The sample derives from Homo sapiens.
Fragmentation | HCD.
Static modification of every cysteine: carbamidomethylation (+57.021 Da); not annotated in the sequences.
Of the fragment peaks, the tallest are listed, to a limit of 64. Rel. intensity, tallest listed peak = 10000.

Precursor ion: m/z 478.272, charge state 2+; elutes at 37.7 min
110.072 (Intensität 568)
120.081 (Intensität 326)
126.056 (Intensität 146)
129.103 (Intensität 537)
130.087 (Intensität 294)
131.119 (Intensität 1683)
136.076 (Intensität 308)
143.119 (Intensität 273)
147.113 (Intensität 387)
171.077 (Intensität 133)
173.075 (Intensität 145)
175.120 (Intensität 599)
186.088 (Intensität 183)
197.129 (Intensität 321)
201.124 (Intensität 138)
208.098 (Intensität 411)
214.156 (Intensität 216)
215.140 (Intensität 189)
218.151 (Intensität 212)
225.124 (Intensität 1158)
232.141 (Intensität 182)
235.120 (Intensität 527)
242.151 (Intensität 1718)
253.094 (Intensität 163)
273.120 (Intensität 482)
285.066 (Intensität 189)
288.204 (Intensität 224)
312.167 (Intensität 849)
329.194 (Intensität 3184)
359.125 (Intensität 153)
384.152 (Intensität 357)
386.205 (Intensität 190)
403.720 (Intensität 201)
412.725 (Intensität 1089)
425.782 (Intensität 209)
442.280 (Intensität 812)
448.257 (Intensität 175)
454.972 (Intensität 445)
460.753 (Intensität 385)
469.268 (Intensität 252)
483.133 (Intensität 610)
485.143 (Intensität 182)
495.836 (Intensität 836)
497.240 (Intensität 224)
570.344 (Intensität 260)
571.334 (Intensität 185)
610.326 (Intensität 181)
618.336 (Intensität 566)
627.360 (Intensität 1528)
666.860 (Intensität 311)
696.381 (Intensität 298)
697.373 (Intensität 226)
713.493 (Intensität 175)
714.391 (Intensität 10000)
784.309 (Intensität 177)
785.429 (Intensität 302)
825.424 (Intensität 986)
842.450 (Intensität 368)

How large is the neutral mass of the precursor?
954.529 Da [(m/z − 1.00728) × 2].

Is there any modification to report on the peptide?
No reportable modification.

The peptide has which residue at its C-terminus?
That is arginine (R).

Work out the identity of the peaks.
- y1, 175.120
- y2, 232.141
- y3, 329.194
- y4, 442.280
- y5, 570.344
- y6, 627.360
- y7, 714.391
- y8, 842.450
- b2, 242.151
- b4, 386.205
- y3-NH3, 312.167
- y7-H2O, 696.381
- y8-NH3, 825.424
- y8-H2O++, 412.725
- b2-NH3, 225.124
- b5-NH3, 497.240
- b6-NH3, 610.326
- a2, 214.156
- parent-H2O++, 469.268
- internal GQ, 186.088
- internal QSG, 273.120

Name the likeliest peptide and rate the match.
LQSGQIPGR
How sure: 99%

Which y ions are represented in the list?
y1, y2, y3, y4, y5, y6, y7 and y8.

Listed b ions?
b2 and b4.